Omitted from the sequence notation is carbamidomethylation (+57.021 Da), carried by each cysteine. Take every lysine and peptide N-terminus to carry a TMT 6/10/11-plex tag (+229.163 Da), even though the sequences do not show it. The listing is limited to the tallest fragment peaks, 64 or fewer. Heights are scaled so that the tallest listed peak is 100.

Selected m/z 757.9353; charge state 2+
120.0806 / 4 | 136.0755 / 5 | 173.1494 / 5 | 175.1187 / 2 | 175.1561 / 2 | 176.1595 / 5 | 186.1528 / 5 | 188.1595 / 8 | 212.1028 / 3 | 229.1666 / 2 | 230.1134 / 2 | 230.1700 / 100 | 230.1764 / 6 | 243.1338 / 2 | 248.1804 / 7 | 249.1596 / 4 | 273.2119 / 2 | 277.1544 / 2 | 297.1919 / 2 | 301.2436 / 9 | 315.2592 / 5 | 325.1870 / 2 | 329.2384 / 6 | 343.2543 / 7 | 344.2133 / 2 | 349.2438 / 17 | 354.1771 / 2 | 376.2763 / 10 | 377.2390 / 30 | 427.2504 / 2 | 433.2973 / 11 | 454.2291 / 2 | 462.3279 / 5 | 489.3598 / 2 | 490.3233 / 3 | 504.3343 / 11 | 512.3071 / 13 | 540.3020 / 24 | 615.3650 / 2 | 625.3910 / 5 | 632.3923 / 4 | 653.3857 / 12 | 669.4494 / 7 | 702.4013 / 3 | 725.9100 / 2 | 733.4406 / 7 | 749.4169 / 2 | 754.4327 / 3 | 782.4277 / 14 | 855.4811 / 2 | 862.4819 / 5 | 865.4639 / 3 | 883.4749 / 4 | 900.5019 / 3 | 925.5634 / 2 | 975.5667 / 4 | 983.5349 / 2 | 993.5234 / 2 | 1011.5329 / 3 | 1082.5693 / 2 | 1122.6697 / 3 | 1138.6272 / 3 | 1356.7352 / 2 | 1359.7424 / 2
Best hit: FYLETQAGK
Certainty: 99%
Modified residues: only the fixed ones | Bonds covered: 8 of 8 | Precursor neutral mass: 1513.856 Da | Order not fixed by the main ion series: none
Assignments: Imm-F 120.0806, Imm-Y 136.0755, TQ-H2O internal 212.1028, TQ internal 230.1134, cleaved tag 230.1700, LE internal 243.1338, YL-CO internal 249.1596, YL internal 277.1544, a1 349.2438, y1 376.2763, b1 377.2390, y2 433.2973, y3 504.3343, a2 512.3071, b2 540.3020, y4-NH3 615.3650, a3 625.3910, y4 632.3923, b3 653.3857, y5 733.4406, precursor-NH3++ 749.4169, a4 754.4327, b4 782.4277, a5 855.4811, y6 862.4819, b5-H2O 865.4639, b5 883.4749, y7 975.5667, a6 983.5349, b6-H2O 993.5234, b6 1011.5329, b7 1082.5693, y8 1138.6272

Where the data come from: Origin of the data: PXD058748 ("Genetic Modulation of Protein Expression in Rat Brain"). Sample origin: Rattus norvegicus. Enzymatic digestion was performed using trypsin. Acquisition details: instrument Orbitrap Fusion, fragmentation HCD.